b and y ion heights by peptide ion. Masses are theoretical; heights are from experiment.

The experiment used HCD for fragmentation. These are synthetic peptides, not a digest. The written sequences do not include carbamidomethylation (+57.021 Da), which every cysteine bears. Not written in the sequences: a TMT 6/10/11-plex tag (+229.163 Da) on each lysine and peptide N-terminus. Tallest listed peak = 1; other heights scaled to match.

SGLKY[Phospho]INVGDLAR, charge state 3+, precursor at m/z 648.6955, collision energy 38
175.119[0.72] [y1]; 246.156[0.09] [y2]; 317.202[0.23] [b1]; 359.240[1.00] [y3]; 374.224[0.10] [b2];
422.786[0.17] [b4++]; 474.267[0.05] [y4]; 487.308[0.11] [b3]; 531.289[0.17] [y5]; 544.301[0.11] [b5++];
600.843[0.09] [b6++]; 630.357[0.12] [y6]; 657.865[0.27] [b7++]; 707.399[0.04] [b8++]; 729.389[0.04] [y10++];
735.910[0.04] [b9++]; 744.400[0.14] [y7]; 785.931[0.04] [y11++]; 793.423[0.39] [b10++]; 849.965[0.05] [b11++];
857.484[0.05] [y8]; 885.484[0.23] [b12++]; 1100.514[0.04] [y9]

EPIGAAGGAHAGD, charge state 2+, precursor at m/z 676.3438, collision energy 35
134.045[0.01] [y1]; 191.066[0.01] [y2]; 262.103[0.02] [y3]; 359.213[0.45] [b1]; 399.162[0.30] [y4];
456.266[0.04] [b2]; 470.199[0.03] [y5]; 527.221[0.03] [y6]; 545.796[0.74] [b10++]; 569.350[0.10] [b3];
581.314[0.24] [b11++]; 584.242[0.06] [y7]; 609.825[0.12] [b12++]; 626.371[0.11] [b4]; 655.279[0.04] [y8];
697.408[0.22] [b5]; 768.445[0.13] [b6]; 783.338[0.05] [y10]; 825.467[0.08] [b7]; 882.488[0.38] [b8];
953.525[1.00] [b9]; 993.475[0.12] [y12]

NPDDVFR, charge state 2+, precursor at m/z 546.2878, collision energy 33
175.119[0.48] [y1]; 322.187[0.06] [y2]; 344.213[0.53] [b1]; 374.685[0.01] [y6++]; 421.256[0.90] [y3];
441.266[0.02] [b2]; 536.283[0.49] [y4]; 556.293[0.41] [b3]; 651.310[0.02] [y5]; 671.320[1.00] [b4];
748.362[0.35] [y6]; 770.388[0.34] [b5]; 917.457[0.14] [b6]

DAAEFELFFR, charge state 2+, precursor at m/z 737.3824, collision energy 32
175.119[0.50] [y1]; 322.187[0.10] [y2]; 345.197[0.50] [b1]; 416.234[0.22] [b2]; 469.256[0.08] [y3];
487.271[0.20] [b3]; 582.340[0.51] [y4]; 616.314[0.47] [b4]; 711.382[0.06] [y5]; 763.382[0.28] [b5];
858.451[0.29] [y6]; 892.425[1.00] [b6]; 987.493[0.19] [y7]; 1005.509[0.73] [b7]; 1058.531[0.23] [y8];
1129.568[0.53] [y9]; 1152.578[0.42] [b8]; 1299.646[0.17] [b9]

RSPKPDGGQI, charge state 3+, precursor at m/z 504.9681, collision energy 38
132.102[0.44] [y1]; 193.639[0.22] [b1++]; 237.155[0.22] [b2++]; 386.271[0.22] [b1]; 464.311[0.67] [b4++];
570.356[1.00] [b3]; 586.283[0.44] [y6]; 598.861[0.22] [b7++]; 627.372[0.56] [b8++]; 691.401[0.56] [b9++]

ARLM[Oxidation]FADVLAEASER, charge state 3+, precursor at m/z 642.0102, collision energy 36
175.119[1.00] [y1]; 229.158[0.20] [b2++]; 285.700[0.02] [b3++]; 301.207[0.05] [b1]; 304.162[0.08] [y2];
359.218[0.05] [b4++]; 391.194[0.12] [y3]; 457.308[0.02] [b2]; 462.231[0.75] [y4]; 468.270[0.02] [b6++];
525.784[0.77] [b7++]; 575.318[0.35] [b8++]; 591.273[0.43] [y5]; 631.860[0.30] [b9++]; 662.310[0.98] [y6];
667.379[0.22] [b10++]; 731.900[0.15] [b11++]; 767.418[0.02] [b12++]; 775.394[0.50] [y7]; 874.463[0.45] [y8];
875.456[0.20] [b14++]; 989.490[0.15] [y9]; 1050.560[0.05] [b7]; 1060.527[0.08] [y10]; 1207.595[0.02] [y11]

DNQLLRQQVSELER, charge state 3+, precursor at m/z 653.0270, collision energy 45
175.119[1.00] [y1]; 304.162[0.13] [y2]; 345.197[0.28] [b1]; 417.246[0.23] [y3]; 459.240[0.27] [b2];
485.288[0.11] [b6++]; 546.288[0.05] [y4]; 549.317[0.08] [b7++]; 572.807[0.02] [y9++]; 587.299[0.80] [b3];
613.346[0.22] [b8++]; 629.349[0.02] [y10++]; 633.320[0.24] [y5]; 662.880[0.07] [b9++]; 685.891[0.02] [y11++];
700.383[0.41] [b4]; 706.396[0.11] [b10++]; 732.389[0.17] [y6]; 770.918[0.12] [b11++]; 806.942[0.10] [y13++];
813.467[0.21] [b5]; 827.460[0.02] [b12++]; 860.447[0.12] [y7]; 891.981[0.03] [b13++]; 969.568[0.02] [b6];
988.506[0.15] [y8]; 1097.626[0.02] [b7]; 1225.685[0.02] [b8]; 1411.786[0.02] [b10]

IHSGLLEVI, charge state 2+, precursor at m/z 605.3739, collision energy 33
132.102[0.04] [y1]; 231.170[0.08] [y2]; 312.687[0.10] [b4++]; 343.254[0.32] [b1]; 360.213[0.01] [y3];
369.229[0.40] [b5++]; 425.771[0.29] [b6++]; 480.313[0.04] [b2]; 490.292[1.00] [b7++]; 539.827[0.12] [b8++];
567.345[0.02] [b3]; 624.367[0.03] [b4]; 737.451[0.15] [b5]; 850.535[0.09] [b6]; 979.577[0.11] [b7];
1078.646[0.01] [b8]

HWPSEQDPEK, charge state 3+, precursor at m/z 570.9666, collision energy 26
277.158[0.02] [b2++]; 301.689[0.47] [y3++]; 325.684[0.04] [b3++]; 359.203[0.05] [y4++]; 367.229[0.13] [b1];
369.200[0.05] [b4++]; 376.276[0.12] [y1]; 423.232[0.03] [y5++]; 433.722[0.11] [b5++]; 497.751[0.20] [b6++];
505.318[0.10] [y2]; 553.308[0.33] [b2]; 555.264[0.92] [b7++]; 579.796[0.10] [y8++]; 602.371[1.00] [y3];
603.791[0.02] [b8++]; 672.835[0.04] [y9++]; 717.398[0.25] [y4]; 737.393[0.07] [b4]; 845.457[0.06] [y5];
866.436[0.13] [b5]; 994.494[0.07] [b6]; 1061.531[0.03] [y7]; 1109.521[0.25] [b7]

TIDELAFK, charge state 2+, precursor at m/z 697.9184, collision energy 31
331.218[0.37] [b1]; 376.276[0.44] [y1]; 444.302[0.25] [b2]; 523.344[0.45] [y2]; 559.329[1.00] [b3];
594.381[0.46] [y3]; 688.371[0.52] [b4]; 707.465[0.32] [y4]; 801.456[0.30] [b5]; 836.508[0.82] [y5];
872.493[0.46] [b6]; 951.535[0.39] [y6]; 1019.561[0.21] [b7]; 1064.619[0.34] [y7]